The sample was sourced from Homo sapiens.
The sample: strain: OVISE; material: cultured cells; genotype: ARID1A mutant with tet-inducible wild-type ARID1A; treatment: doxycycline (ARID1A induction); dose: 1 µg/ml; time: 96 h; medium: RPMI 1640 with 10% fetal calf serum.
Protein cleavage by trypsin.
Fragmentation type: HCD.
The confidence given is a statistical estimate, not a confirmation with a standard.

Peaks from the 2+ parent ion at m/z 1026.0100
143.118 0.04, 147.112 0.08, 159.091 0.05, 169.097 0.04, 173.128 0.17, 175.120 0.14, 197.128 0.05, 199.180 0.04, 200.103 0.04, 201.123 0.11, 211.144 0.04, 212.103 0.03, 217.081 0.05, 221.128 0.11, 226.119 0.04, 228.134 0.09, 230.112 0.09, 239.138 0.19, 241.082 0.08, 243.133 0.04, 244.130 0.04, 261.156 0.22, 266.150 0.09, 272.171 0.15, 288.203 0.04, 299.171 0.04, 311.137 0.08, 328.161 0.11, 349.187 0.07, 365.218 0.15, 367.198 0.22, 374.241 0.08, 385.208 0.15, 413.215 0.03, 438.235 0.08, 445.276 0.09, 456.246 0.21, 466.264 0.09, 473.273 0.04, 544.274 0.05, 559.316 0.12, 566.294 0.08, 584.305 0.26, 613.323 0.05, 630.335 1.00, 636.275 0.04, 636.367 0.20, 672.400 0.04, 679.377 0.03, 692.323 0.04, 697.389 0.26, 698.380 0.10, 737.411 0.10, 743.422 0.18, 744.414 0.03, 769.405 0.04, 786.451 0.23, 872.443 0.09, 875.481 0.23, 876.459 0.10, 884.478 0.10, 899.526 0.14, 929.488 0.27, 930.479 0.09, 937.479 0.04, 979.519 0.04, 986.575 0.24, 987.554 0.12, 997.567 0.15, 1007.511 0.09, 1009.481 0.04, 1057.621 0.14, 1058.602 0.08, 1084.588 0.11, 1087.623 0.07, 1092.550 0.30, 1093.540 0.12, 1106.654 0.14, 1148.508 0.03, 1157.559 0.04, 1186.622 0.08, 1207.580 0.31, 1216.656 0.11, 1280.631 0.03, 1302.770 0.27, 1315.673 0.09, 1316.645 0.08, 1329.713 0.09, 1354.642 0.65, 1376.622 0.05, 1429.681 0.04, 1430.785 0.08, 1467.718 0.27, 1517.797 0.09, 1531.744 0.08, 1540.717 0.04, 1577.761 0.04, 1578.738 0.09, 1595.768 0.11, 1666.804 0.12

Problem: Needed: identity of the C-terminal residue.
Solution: Arginine, symbol R.

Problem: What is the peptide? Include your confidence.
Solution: [Acetyl]-LTQAQIFDYGEIPNFPR (confident, 99%)

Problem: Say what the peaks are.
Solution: 175.120 (y1+) | 272.171 (y2+) | 630.335 (y5+) | 743.422 (y6+) | 929.488 (y8+) | 1092.550 (y9+) | 1207.580 (y10+) | 1354.642 (y11+) | 1467.718 (y12+) | 1595.768 (y13+) | 1666.804 (y14+) | 385.208 (b3+) | 456.246 (b4+) | 584.305 (b5+) | 697.389 (b6+) | 1577.761 (y13-H2O+) | 1578.738 (y13-NH3+) | 239.138 (b2-H2O+) | 367.198 (b3-H2O+) | 438.235 (b4-H2O+) | 566.294 (b5-H2O+) | 679.377 (b6-H2O+) | 200.103 (QA internal) | 211.144 (IP internal) | 212.103 (PN internal) | 230.112 (TQ internal) | 243.133 (EI internal) | 328.161 (QAQ internal)